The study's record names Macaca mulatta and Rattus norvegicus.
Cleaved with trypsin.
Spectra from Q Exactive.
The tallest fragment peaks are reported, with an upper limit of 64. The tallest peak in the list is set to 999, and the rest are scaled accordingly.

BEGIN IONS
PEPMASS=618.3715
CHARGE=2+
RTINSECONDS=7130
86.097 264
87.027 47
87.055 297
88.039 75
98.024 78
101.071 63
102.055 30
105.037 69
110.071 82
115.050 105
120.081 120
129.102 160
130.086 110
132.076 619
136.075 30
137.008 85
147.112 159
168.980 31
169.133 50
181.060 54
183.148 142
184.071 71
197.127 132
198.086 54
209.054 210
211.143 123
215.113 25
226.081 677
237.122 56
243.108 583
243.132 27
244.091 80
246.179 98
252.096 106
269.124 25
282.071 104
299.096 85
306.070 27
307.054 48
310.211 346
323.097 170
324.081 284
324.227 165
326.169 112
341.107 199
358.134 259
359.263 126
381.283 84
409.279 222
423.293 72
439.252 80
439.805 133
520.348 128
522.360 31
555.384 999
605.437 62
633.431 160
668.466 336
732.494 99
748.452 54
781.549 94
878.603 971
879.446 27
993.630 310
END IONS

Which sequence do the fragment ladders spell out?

The uncharged mass of the precursor at m/z 618.3715 (2+) is 1234.728 Da.

The y-ion series, read from the C-terminus, with a start of 19.018 (water plus a proton):
y1 147.112: +128.094 = K
y2 246.179: +99.067 = V
y3 359.263: +113.084 = L/I
y5 555.384: +196.121 = a mass that would fit P + V
y6 668.466: +113.082 = L/I
y7 781.549: +113.083 = L/I
y8 878.603: +97.054 = P
y9 993.630: +115.027 = D
Going from the last y ion to the whole peptide (MH+): 242.11 = a mass that would fit N + Q

b series, N-terminal end first, starting from the mass of a proton (1.007):
b2 243.108: +242.101 = a mass that would fit N + Q
b3 358.134: +115.026 = D

Result: (242.101 Da)DPLL(196.121 Da)LVK, incomplete where a mass is shown. L stands for leucine or isoleucine, which have the same mass.

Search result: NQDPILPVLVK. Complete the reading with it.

242.101 Da is NQ, whose residues add up to 242.102.
196.121 Da is PV, whose residues add up to 196.121.
Calculated mass 1234.729 Da; observed 1234.728 Da.

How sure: secure
Annotated peaks: y5 at 555.384, y8 at 878.603, b2-NH3 at 226.081, b2 at 243.108, int(LPV) at 310.211, y6 at 668.466, y9 at 993.630, a1 at 87.055, immonium L/I at 86.097, b3 at 358.134, int(PVLV) at 409.279, b3-NH3 at 341.107, int(PIL) at 324.227, y1-H2O at 129.102, int(PILPVL) at 633.431, y1 at 147.112, int(PI-CO) at 183.148, y8^2 at 439.805, int(PV) at 197.127, int(PILPV) at 520.348, y3 at 359.263, int(PI) at 211.143, int(DPI) at 326.169, y1-NH3 at 130.086, y2 at 246.179, y7 at 781.549, int(QD) at 244.091, int(DPIL) at 439.252, immonium D at 88.039, int(ILPV) at 423.293, immonium Q at 101.071, int(PV-CO) at 169.133, a2 at 215.113